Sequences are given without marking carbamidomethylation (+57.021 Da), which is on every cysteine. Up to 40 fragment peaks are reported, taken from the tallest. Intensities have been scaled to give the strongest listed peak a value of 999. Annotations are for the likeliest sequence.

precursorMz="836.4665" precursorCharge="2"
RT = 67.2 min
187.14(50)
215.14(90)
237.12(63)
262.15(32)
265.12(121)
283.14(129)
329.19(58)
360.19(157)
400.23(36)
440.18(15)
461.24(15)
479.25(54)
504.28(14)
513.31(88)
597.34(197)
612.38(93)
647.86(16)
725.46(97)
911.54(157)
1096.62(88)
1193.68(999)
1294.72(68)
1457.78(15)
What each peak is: 187.14 -> a2, 215.14 -> b2, 237.12 -> internal TY-28, 265.12 -> internal TY, 283.14 -> internal PGQ, 329.19 -> y3, 360.19 -> b3-18, 400.23 -> y4, 461.24 -> b4-18, 479.25 -> b4, 513.31 -> y5, 597.34 -> y11(2+), 612.38 -> y6, 647.86 -> y12(2+), 725.46 -> y7, 911.54 -> y8, 1096.62 -> y10, 1193.68 -> y11, 1294.72 -> y12, 1457.78 -> y13
Suggested sequence: LTYTPGQWLVLAGPR - very high
Formula: C79H122N20O20
Share of listed intensity explained: 98%
Neutral mass: 1670.918 Da
Order not fixed by the main ion series: L1-T2, G6-Q7, G13-R15

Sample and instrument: Conditions of this sample: organism: Homo sapiens; material: dental calculus (ancient). Peptides were generated by digestion with trypsin. Measured on Q Exactive HF.